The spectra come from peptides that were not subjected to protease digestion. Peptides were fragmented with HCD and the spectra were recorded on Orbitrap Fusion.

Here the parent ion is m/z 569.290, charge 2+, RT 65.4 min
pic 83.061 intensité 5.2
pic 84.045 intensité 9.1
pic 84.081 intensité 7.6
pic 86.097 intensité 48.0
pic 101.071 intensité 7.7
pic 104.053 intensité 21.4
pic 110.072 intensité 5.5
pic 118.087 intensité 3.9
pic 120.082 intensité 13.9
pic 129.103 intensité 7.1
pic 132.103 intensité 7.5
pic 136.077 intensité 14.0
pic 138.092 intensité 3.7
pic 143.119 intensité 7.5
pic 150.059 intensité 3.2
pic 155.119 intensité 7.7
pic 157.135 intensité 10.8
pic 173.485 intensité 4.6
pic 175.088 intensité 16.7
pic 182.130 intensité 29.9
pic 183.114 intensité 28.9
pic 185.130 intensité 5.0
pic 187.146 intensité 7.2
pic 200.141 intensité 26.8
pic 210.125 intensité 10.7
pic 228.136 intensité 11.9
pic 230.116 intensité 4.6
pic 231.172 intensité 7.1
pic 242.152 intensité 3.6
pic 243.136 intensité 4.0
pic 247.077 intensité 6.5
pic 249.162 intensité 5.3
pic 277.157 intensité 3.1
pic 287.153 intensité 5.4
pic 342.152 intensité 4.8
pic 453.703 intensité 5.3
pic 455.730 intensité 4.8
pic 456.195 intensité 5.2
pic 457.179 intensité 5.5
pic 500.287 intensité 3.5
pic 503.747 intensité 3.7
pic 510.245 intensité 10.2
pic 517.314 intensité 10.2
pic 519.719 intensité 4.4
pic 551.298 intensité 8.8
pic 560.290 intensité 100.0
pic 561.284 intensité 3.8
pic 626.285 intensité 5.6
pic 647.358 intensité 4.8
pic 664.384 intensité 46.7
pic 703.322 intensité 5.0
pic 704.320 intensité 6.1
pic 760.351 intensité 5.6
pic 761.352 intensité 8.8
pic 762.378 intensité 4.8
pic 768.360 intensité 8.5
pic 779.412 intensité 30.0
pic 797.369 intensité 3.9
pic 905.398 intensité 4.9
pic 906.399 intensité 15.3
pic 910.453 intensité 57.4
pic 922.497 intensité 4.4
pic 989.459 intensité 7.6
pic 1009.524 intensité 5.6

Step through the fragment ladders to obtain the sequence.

Precursor m/z = 569.290, charge = 2+, neutral mass = 1136.565 Da.

In the y series, reading runs from the C-terminus and begins at water plus a proton (19.018):
y1 132.103: +113.085 = L/I
y? 517.314: +385.211 = an unread stretch
y? 664.384: +147.070 = F
y? 779.412: +115.028 = D
y? 910.453: +131.041 = M
y? 1009.524: +99.071 = V
The gap from the last y ion to the whole peptide (MH+) is 128.05, which corresponds to Q

That gives QVMDF<385.211>L; these steps do not settle the rest. Each L may be isoleucine.

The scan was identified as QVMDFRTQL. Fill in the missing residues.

385.211: RTQ, 385.207 by calculation
The whole peptide comes to 1136.565 Da, against 1136.565 measured.

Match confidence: 99%
Marked peaks: Imm-Q-NH3 (84.045), Imm-L/I (86.097), a1 (101.071), Imm-M (104.053), Imm-F (120.082), y1 (132.103), a2 (200.141), b2-H2O (210.125), b2 (228.136), internal TQ (230.116), y2-H2O (242.152), y2-NH3 (243.136), internal MD (247.077), b3-NH3 (342.152), y7++ (455.730), b4-H2O (456.195), b4-NH3 (457.179), y4-NH3 (500.287), b8++ (503.747), y4 (517.314), precursor-H2O++ (560.290), y5-NH3 (647.358), y5 (664.384), b6-NH3 (760.351), y6-NH3 (762.378), y6 (779.412), y7 (910.453), b8-NH3 (989.459), y8 (1009.524)